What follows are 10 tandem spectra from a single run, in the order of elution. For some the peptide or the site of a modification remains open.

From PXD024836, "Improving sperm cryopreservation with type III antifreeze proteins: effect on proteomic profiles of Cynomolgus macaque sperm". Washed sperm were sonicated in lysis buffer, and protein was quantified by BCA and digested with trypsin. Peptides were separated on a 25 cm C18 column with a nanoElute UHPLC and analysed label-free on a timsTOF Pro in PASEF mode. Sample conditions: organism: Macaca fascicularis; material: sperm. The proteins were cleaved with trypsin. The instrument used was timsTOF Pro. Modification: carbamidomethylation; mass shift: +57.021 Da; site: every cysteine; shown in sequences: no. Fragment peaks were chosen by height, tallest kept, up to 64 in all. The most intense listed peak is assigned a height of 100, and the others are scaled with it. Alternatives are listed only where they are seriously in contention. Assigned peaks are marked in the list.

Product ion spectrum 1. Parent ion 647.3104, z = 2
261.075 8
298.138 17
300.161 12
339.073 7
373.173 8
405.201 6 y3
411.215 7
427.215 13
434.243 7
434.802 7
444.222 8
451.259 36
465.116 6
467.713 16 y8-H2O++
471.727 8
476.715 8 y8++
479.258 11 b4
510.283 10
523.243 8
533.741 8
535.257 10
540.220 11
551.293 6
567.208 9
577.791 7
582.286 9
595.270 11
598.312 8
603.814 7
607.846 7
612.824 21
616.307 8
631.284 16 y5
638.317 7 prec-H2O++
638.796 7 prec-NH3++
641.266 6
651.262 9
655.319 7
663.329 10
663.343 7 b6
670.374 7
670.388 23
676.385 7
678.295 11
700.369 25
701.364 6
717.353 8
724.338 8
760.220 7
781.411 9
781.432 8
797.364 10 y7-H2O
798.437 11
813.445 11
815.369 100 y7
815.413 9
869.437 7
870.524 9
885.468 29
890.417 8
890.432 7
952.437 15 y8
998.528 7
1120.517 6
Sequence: DLLHPSPEEEK
Confidence in the match: 0.50
Also possible: -

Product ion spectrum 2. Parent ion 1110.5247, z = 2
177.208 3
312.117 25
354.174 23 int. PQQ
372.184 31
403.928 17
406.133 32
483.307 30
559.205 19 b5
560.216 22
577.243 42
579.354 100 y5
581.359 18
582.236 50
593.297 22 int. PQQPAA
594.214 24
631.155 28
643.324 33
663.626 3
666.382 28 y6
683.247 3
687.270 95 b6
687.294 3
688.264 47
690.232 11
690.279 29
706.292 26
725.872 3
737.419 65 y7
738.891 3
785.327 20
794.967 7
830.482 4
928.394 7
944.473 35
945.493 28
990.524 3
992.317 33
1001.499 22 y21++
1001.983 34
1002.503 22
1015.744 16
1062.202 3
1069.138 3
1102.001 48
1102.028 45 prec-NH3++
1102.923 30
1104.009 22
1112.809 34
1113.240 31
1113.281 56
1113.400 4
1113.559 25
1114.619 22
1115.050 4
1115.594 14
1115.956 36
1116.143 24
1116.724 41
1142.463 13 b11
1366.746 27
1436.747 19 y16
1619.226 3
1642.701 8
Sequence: MSDPQQPAASEGAAAAASPPPLR
Confidence in the match: 0.90
Also possible: -

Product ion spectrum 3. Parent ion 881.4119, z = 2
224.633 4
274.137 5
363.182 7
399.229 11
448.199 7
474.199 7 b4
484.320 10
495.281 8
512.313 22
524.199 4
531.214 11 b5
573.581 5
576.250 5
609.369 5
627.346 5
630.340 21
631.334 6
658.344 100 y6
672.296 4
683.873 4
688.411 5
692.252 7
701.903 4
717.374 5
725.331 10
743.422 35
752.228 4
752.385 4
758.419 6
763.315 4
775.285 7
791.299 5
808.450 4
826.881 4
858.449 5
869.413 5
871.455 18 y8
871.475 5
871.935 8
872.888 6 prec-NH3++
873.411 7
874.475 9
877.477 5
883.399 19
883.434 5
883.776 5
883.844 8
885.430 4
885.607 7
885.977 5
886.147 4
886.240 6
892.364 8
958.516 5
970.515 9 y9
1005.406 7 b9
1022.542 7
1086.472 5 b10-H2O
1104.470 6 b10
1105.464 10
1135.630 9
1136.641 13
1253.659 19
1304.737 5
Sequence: EALCGCTVNVPTLDGR
Confidence in the match: 0.45
Also possible: EALCGCSINVPTLDGR [0.10]
More than one peptide fits the precursor and some of the fragments.

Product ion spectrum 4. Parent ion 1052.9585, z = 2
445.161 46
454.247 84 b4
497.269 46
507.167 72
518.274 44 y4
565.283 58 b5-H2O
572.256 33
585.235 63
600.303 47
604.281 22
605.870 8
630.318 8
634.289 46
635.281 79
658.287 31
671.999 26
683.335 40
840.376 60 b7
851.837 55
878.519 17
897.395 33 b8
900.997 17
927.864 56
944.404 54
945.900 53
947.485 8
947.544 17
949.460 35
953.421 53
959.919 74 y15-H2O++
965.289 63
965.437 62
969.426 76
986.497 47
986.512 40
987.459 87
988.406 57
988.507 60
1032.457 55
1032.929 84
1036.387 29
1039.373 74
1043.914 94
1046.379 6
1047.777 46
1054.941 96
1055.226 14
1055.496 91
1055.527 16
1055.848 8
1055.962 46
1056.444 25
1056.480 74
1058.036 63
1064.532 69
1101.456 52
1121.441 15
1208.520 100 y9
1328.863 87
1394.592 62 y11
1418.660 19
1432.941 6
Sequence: APWVEQEGPEYWDQNTR
Confidence in the match: 0.45
Also possible: -

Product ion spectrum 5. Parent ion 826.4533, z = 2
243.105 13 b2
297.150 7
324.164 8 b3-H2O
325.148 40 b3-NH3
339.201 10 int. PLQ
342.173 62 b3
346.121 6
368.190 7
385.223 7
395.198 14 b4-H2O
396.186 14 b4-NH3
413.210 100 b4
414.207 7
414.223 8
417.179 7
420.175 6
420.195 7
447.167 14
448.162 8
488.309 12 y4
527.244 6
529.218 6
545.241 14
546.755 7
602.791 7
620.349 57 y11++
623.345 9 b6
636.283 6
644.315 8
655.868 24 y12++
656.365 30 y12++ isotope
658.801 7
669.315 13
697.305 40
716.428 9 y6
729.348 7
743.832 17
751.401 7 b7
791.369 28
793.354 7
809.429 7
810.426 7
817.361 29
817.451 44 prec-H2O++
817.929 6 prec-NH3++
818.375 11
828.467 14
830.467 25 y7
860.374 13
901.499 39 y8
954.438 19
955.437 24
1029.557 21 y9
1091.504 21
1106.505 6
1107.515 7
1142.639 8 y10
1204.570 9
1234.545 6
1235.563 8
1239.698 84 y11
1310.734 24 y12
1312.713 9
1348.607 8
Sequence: QNVAPLQANEVSILR
Confidence in the match: 0.99
Also possible: -

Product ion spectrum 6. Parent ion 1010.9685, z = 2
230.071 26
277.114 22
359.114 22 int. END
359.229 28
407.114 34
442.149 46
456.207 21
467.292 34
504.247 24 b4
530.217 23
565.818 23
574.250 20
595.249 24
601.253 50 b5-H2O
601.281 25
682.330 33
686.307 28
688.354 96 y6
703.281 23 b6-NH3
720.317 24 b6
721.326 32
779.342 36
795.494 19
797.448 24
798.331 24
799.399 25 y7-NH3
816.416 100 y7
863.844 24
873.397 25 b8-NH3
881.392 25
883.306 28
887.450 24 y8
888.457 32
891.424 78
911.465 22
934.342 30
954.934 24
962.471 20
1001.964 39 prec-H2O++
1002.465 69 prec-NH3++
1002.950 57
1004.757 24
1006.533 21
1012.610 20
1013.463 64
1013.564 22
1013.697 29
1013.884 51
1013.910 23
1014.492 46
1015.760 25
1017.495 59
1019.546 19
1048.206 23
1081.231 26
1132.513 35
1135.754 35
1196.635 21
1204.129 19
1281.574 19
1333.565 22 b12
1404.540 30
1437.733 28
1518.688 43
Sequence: LFENDTGLDEAQEAEAIR
Confidence in the match: 0.90
Also possible: -

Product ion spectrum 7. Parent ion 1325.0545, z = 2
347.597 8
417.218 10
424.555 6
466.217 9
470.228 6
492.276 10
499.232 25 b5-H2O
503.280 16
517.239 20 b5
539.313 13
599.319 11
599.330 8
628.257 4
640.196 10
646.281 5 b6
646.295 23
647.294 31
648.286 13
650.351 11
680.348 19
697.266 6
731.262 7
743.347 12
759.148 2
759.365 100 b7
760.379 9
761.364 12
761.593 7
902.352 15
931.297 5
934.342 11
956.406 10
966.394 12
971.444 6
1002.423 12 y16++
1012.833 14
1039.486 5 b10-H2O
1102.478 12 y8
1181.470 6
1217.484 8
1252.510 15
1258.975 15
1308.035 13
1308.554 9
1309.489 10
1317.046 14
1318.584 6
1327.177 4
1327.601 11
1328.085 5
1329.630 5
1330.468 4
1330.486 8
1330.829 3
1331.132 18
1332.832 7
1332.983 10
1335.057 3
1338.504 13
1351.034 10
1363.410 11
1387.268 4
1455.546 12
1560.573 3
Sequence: LACTAELPNSCNTDFDCQEYLK
Confidence in the match: 0.90
Also possible: -

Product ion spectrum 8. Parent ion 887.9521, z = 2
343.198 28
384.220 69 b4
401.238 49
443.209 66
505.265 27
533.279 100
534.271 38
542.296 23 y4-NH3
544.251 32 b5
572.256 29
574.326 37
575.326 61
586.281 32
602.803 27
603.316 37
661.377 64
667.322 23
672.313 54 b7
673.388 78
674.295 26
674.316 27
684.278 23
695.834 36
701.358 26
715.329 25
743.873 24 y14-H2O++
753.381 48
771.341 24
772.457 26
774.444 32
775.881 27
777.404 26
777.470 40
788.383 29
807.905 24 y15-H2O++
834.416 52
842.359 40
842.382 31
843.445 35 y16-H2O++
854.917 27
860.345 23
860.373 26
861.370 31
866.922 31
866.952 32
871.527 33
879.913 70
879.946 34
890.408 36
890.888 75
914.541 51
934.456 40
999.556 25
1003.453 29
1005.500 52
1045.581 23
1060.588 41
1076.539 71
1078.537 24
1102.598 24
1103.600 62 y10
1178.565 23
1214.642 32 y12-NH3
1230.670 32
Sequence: AAQLCGAGM(ox)AAVVDRIR
Confidence in the match: 0.45
Also possible: -

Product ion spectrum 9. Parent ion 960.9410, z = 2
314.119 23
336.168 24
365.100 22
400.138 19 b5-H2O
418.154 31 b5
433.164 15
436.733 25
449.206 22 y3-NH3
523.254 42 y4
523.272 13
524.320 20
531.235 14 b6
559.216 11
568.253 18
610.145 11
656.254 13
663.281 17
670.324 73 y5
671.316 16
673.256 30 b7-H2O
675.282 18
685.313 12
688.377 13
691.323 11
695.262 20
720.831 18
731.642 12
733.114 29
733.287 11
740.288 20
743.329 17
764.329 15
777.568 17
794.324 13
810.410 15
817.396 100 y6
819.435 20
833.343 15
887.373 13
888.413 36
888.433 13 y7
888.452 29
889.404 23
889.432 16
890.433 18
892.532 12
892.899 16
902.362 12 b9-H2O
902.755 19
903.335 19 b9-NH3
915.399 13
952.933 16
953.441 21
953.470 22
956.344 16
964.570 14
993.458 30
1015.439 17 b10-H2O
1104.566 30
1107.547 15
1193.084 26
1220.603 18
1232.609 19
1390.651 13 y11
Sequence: GSEGSLCQTLAFFGQYR
Confidence in the match: 0.90
Also possible: -

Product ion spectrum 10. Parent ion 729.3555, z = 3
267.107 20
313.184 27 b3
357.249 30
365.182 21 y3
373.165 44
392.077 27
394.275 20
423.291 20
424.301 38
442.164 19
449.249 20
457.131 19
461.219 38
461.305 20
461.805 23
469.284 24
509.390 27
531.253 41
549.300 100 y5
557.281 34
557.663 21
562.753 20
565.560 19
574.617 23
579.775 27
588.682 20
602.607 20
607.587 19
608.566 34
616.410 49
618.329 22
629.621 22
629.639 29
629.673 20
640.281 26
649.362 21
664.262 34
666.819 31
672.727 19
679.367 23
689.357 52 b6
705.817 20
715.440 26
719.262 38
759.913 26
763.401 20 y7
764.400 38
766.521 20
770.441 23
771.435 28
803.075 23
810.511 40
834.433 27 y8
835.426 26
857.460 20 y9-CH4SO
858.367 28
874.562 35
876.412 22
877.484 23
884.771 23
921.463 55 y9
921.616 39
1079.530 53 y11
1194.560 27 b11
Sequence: NVVTQFVSTMSASADVLAM(ox)AK
Confidence in the match: 0.90
Also possible: -